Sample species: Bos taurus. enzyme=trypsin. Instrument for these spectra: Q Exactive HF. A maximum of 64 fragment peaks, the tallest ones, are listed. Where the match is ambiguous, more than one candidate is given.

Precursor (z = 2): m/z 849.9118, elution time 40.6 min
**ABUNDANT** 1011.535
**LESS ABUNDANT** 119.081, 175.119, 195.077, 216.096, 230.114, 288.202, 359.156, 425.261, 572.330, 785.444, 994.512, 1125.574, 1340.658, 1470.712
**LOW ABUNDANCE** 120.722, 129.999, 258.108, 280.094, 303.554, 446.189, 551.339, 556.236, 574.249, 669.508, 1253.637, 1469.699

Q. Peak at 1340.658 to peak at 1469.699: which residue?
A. Peak-to-peak difference 129.041; matches glutamate (E), residue mass 129.043.

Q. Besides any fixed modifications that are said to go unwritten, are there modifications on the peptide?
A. No, there is none to report.

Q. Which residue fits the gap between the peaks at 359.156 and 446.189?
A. Spacing 87.033 -> serine (S), residue mass 87.032.

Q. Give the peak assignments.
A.
* 175.119 = y1 +R
* 288.202 = y2 +I
* 425.261 = y3 +H
* 572.330 = y4 +F
* 785.444 = y6 +NV
* 1011.535 = y8 +PE
* 1125.574 = y9 +N
* 1253.637 = y10 +Q
* 1340.658 = y11 +S
* 1469.699 = y12 +E
* 230.114 = b2 +TQ
* 359.156 = b3 +E
* 446.189 = b4 +S
* 574.249 = b5 +Q
* 994.512 = y8-17
* 556.236 = b5-18
* 216.096 = int SQ
* 258.108 = int QE

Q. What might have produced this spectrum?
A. TQESQNPENVFHIR, almost certain, 99%

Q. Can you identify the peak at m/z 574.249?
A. m/z 574.249 represents b5, namely the first 5 residues (TQESQ), charge 1+.